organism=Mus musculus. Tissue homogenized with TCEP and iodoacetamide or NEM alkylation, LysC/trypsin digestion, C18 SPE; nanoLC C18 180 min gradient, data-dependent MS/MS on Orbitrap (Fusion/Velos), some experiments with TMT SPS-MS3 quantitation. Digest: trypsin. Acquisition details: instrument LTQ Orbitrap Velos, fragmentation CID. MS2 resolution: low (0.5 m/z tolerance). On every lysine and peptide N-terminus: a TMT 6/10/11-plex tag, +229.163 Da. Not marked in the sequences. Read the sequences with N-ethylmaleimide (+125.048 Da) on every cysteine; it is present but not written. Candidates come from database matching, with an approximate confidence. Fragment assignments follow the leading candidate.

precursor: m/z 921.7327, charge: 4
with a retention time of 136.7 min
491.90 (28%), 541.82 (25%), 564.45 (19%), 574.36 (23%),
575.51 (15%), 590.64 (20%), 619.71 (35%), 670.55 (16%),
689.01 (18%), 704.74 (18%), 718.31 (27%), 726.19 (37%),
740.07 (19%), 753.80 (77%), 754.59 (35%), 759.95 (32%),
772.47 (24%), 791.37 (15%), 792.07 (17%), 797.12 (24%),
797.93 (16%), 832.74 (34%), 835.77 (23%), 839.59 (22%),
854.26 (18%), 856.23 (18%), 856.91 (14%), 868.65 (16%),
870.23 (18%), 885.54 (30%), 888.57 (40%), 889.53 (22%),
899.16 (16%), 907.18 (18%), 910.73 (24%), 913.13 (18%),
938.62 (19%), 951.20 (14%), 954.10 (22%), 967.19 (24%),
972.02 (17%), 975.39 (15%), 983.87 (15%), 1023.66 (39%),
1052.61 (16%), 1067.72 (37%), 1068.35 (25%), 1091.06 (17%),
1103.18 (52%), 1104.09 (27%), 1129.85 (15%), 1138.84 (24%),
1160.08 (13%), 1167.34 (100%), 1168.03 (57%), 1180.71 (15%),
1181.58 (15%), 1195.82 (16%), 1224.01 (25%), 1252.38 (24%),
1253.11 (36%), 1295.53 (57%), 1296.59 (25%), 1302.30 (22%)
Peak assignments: b4 574.36; b14²⁺ 740.07; y16³⁺ 759.95; b6 772.47; y20³⁺ 868.65; b17²⁺ or y13²⁺ 954.10; y14²⁺ 1067.72; y17²⁺ 1167.34; b10 1180.71; y18²⁺ 1224.01; y20²⁺ 1302.30
Sequence: SGTVPTPLVVGLGAACELAQQ[Deamidated]EMEYDHKR [long shot, 35%] or SGTVPTPLVVGLGAACELAQ[Deamidated]QEMEYDHKR [long shot, 35%] or SGTVPTPLVVGLGAACELAQQEMEYDHKR with an M+1 precursor [long shot, 15%]
From protein: Cysteine desulfurase (Nfs1, Q9Z1J3) | Taxon: Mus musculus